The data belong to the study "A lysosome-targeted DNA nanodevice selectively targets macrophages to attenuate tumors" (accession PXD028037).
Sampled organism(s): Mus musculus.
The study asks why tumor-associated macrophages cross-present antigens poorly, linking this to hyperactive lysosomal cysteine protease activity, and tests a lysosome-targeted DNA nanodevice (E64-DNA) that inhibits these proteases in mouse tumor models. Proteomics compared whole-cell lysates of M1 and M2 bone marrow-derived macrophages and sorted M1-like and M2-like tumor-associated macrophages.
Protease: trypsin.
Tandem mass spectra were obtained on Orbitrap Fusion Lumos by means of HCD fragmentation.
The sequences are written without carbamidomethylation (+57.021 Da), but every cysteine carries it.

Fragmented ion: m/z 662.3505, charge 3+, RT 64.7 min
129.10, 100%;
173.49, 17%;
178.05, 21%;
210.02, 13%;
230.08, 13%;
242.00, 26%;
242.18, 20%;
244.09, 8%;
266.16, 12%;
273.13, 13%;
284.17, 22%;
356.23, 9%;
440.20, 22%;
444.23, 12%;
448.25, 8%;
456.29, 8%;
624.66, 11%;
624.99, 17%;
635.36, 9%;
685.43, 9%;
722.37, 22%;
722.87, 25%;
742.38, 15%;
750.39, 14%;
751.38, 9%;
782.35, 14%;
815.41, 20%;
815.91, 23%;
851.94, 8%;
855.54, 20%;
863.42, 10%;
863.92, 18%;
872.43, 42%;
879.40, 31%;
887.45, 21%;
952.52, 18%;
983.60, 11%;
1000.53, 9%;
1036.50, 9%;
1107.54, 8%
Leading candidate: IKNWGSGEILHDTLHHK
Certainty: near certain, 99%
Mods: none
Precursor mass error: +0.9 ppm
Share of listed intensity explained: 58%
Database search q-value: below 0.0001
From protein: Nitric oxide synthase, inducible (Nos2, P29477)
Residues: 81-97
Precursor neutral mass: 1984.030 Da
Stretches of unproven order: G5-E8, T13-H15, H16-K17
Peak assignments: 129.10: y1-18 | 872.43: b8 | 722.87: y13^2+i | 815.91: y14^2+i | 722.37: y13^2 | 284.17: y2 | 887.45: y7 | 815.41: y14^2 | 242.18: b2 | 863.92: y15-17^2 | 624.99: y16^3+i | 750.39: y6 | 444.23: y7^2 | 266.16: y2-18 | 624.66: y16^3 | 863.42: y15-18^2 | 356.23: b3 | 1000.53: y8 | 635.36: y5
Probable co-eluting peptide: VASVAHSAPSEAPSCSPFGK, charge 3, m/z 662.65; its peaks: 448.25: y4 | 782.35: y7 | 879.40: y8 | 1036.50: b11 | 1107.54: b12